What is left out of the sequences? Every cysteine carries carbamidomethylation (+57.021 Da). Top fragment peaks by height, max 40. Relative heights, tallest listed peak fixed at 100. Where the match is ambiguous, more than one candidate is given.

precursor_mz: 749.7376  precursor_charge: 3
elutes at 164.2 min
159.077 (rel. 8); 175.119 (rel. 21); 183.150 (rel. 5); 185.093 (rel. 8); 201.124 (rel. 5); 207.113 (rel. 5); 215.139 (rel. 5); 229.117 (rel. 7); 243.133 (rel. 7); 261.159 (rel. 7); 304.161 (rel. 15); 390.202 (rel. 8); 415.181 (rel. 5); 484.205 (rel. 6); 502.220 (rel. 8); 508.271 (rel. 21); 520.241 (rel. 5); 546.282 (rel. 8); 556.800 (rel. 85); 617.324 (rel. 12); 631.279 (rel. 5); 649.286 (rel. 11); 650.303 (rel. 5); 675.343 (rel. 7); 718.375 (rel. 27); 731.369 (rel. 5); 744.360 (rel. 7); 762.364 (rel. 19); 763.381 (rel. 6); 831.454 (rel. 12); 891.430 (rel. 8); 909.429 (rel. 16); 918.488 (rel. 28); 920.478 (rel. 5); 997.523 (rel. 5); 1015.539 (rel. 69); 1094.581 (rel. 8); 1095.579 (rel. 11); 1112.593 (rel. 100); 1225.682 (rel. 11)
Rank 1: FSN[Deamidated]AVEIFILPPSLTALEER (90%)
Modified residues: deamidation on N3
Calculated mass: 2246.1835 Da
Organism: Cupriavidus metallidurans
Order not fixed by the main ion series: F1-V5, L17-E18
Annotation:
175.119 y1
185.093 PS internal
201.124 SL internal
207.113 a2
215.139 LT internal
229.117 VE internal
243.133 EI internal
261.159 IF internal
304.161 y2
390.202 EIF internal
415.181 N[Deamidated]AVE internal
508.271 y9(2+)
520.241 b5
546.282 y4
556.800 y10(2+)
617.324 y5
631.279 b6-H2O
649.286 b6
718.375 y6
744.360 b7-H2O
762.364 b7
831.454 y7
891.430 b8-H2O
909.429 b8
918.488 y8
997.523 y9-H2O
1015.539 y9
1094.581 y10-H2O
1095.579 y10-NH3
1112.593 y10
1225.682 y11

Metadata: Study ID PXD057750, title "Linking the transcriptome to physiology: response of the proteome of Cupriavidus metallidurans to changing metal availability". The sample derives from Cupriavidus metallidurans CH34. The sample: medium: Tris-buffered mineral salt medium with sodium gluconate. Enzyme used for proteolysis: trypsin. Instrument: Orbitrap Exploris 480 (fragmentation by HCD).